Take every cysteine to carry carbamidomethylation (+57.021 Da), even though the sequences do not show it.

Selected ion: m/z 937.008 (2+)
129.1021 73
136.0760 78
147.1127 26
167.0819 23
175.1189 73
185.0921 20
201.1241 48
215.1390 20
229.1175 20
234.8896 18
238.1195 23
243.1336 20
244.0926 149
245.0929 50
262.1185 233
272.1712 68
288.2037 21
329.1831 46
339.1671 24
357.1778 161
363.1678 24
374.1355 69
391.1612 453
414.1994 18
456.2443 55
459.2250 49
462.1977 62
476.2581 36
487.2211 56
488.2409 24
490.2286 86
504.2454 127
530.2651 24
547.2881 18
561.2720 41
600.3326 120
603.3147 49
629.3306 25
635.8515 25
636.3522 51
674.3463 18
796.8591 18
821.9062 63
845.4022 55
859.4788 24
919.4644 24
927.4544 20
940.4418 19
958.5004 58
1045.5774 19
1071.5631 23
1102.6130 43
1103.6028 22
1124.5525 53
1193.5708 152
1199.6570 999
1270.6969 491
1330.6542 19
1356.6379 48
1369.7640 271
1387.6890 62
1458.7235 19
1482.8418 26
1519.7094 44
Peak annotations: 175.1189 is y1, 288.2037 is y2, 859.4788 is y7, 1045.5774 is y9, 1102.6130 is y10, 1199.6570 is y11, 600.3326 is y11^2+, 1270.6969 is y12, 635.8515 is y12^2+, 1369.7640 is y13, 1482.8418 is y14, 262.1185 is b2, 391.1612 is b3, 504.2454 is b4, 603.3147 is b5, 674.3463 is b6, 245.0929 is b2-NH3, 374.1355 is b3-NH3, 487.2211 is b4-NH3, 363.1678 is a3, 215.1390 is int. EI-CO, 243.1336 is int. EI, 244.0926 is int. NE, 339.1671 is int. NEI-H2O, 357.1778 is int. NEI, 456.2443 is int. NEIV
Shortlist:
#1 FNEIVAPGSVQCLAVLR - almost certain
Calculated mass: 1871.9928 Da
Bonds covered: 10 of 16
Observed mass: 1872.001 Da

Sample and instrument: Organisms in this study: Homo sapiens and Mus musculus. The sample: strain: hiPSC-derived induced neurons; material: induced neurons; time: 3 weeks; extract: postsynaptic density fraction. Enzyme: trypsin. MS2 spectra: HCD, acquired on Q Exactive.